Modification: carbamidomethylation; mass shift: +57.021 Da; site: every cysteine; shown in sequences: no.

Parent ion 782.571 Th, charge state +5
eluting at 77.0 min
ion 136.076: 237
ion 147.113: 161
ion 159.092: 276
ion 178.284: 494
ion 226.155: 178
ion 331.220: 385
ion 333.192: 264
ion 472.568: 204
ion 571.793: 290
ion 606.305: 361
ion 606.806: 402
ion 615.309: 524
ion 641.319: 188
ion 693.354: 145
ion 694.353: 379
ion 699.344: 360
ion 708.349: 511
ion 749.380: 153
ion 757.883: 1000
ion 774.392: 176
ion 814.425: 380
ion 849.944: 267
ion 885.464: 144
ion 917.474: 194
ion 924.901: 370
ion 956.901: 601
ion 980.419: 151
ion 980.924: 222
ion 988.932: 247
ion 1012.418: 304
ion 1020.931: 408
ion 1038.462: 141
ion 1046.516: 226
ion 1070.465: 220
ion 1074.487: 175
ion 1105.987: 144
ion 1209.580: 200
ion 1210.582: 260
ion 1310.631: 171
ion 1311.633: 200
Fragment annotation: immonium Y = 136.076 | immonium W = 159.092 | y2+ = 331.220 | b11+++ = 472.568 | b9++ = 571.793 | b10-H2O++ = 606.305 | b10-H2O++ 13C = 606.806 | b10++ = 615.309 | b5+ = 641.319 | b11-H2O++ = 699.344 | b11++ = 708.349 | b12++ = 757.883 | b13++ = 814.425 | b14++ = 849.944 | b15++ = 885.464 | y16-CH4SO++ = 924.901 | y16++ = 956.901 | y17-CH4SO++ = 988.932 | y17-NH3++ = 1012.418 | y17++ = 1020.931 | y18-CH4SO++ = 1038.462 | y18++ = 1070.465 | y19++ = 1105.987
Sequence: RLSM[Oxidation]HPLYQSWVIAAVQGNNEVSMWDM[Oxidation]ETGDRR [low, 45%] / RLSM[Oxidation]HPLYQSWVIAAVQGNNEVSM[Oxidation]WDMETGDRR [low, 45%]
Measured neutral mass: 3907.819 Da

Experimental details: Sample from Homo sapiens. Experimental condition: material: SDS-PAGE gel band of crosslinked product (~126 kDa); treatment: crosslinking with Rab5a(Q79L)-GTP carrying BrCO6K at position 84; crosslinking partner: VPS34 complex II. Protease for the digest: trypsin. What were the spectra measured on? Orbitrap Fusion Lumos.